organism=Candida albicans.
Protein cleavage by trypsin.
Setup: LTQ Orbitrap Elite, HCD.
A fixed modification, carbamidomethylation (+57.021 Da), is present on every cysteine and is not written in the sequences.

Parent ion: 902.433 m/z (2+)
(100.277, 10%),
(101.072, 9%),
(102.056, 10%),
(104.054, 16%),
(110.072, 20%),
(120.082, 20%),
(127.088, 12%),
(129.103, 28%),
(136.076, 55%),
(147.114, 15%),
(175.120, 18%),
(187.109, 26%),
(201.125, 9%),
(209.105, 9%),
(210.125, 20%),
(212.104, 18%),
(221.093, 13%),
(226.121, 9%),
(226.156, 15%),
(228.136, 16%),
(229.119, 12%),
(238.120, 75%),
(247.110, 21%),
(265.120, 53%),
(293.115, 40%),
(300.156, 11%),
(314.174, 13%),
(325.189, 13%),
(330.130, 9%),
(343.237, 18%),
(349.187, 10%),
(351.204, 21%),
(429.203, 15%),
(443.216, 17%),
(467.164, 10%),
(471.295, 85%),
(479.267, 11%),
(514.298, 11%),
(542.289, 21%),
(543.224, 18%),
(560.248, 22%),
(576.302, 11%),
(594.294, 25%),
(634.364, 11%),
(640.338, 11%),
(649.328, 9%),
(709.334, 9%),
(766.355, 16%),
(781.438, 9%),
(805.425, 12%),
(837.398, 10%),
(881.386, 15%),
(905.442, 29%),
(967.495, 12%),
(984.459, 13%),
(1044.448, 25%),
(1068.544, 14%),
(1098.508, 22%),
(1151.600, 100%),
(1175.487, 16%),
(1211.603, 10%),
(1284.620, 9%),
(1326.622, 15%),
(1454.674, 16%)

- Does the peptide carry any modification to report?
  No.

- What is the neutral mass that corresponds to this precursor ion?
  Taking the proton mass 1.00728 off the m/z and then multiplying by 2 gives 1802.851 Da.

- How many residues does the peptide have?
  A total of 15 residues.

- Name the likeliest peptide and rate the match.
  - EYLNSETGEFYPNLK - 0.99

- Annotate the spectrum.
  471.295 = y4; 136.076 = Y immonium; 265.120 = a2; 293.115 = b2; 129.103 = y1-H2O; 120.082 = F immonium; 147.114 = y1; 1068.544 = y9; 325.189 = internal PNL; 967.495 = y8; 634.364 = y5; 102.056 = a1; 1284.620 = y11; 781.438 = y6

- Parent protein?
  ER oxidoreductin (ERO1, A0A1D8PER8), residues 239 to 253.

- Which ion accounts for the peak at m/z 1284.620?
  m/z 1284.620 is due to y11, that is, the last 11 residues (SETGEFYPNLK), charge 1+.